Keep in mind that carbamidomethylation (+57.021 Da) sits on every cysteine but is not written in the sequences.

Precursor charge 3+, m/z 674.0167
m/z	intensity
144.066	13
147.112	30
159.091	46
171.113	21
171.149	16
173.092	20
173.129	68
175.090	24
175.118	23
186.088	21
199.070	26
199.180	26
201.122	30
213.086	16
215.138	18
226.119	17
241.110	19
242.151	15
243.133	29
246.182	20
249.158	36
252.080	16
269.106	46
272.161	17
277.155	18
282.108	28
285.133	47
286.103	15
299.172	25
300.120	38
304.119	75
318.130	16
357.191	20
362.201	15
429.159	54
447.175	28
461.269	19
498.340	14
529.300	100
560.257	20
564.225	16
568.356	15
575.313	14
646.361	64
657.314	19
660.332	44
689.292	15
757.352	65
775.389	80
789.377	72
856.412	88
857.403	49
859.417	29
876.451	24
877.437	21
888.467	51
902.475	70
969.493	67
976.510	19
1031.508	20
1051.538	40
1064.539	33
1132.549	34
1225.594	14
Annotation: 147.112 (y1 +K), 246.182 (y2 +V), 461.269 (y5 +SGA), 575.313 (y6 +N), 646.361 (y7 +A), 775.389 (y8 +E), 888.467 (y9 +I), 1051.538 (y10 +Y), 757.352 (b7), 856.412 (b8 +V), 969.493 (b9 +I), 1132.549 (b10 +Y)
Leading candidate: ERVEAGDVIYIEANSGAVK [99%]
Modifications: none
Chemical formula: C87H142N24O31
Calculated monoisotopic mass: 2019.0273 Da
Matched intensity: 27%
Backbone bonds with an ion: 10 of 18
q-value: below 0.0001
Protein's organism: Bos taurus
Measured neutral mass: 2019.028 Da

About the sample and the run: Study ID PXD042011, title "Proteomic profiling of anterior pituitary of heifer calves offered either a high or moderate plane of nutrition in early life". Sample organism: Bos taurus. Proteolysis was carried out with trypsin. The peptide ions were fragmented by HCD; the mass spectrometer was Q Exactive HF.